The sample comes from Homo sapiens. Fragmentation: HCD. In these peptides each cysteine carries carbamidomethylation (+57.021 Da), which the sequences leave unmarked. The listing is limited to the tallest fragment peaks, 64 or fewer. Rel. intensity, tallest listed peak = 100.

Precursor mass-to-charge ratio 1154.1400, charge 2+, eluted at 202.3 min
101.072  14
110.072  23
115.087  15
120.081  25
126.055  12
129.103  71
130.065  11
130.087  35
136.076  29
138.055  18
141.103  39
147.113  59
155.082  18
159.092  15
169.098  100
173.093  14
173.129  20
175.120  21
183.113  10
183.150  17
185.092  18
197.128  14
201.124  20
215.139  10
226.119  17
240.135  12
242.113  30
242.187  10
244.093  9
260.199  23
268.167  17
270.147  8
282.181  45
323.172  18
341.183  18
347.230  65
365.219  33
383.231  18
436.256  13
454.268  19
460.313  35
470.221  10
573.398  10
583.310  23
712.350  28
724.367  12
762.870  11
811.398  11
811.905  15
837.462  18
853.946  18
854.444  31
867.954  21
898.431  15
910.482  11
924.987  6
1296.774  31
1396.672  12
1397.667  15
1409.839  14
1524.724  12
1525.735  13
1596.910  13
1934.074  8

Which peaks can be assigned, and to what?
169.098 b2 | 129.103 y1-H2O | 347.230 y3 | 147.113 y1 | 282.181 b3 | 141.103 a2 | 460.313 y4 | 130.087 y1-NH3 | 365.219 b4-H2O | 1296.774 y13 | 712.350 b7 | 583.310 b6 | 260.199 y2 | 867.954 b17++ | 173.129 IS-CO internal | 201.124 IS internal | 454.268 b5 | 383.231 b4 | 155.082 GP internal | 268.167 GPL internal | 226.119 AGP internal | 898.431 b8 | 159.092 immonium W | 811.905 b16++ isotope | 1397.667 b13 isotope | 197.128 LT-H2O internal | 1409.839 y14 | 173.093 TA internal | 436.256 b5-H2O | 1525.735 b15 isotope | 1524.724 b15 | 1396.672 b13 | 811.398 b16++ | 762.870 b15++ | 215.139 LT internal | 573.398 y5 | 183.113 IS-H2O internal | 242.187 y2-H2O | 244.093 DAG internal

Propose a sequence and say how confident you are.
PALTAEEWLGGRDAGPLLISLK (prob. 0.99)

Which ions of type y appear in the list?
y1, y2, y3, y4, y5, y13 and y14.

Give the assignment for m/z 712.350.
At m/z 712.350: b7, corresponding to the first 7 residues (PALTAEE), charge 1+.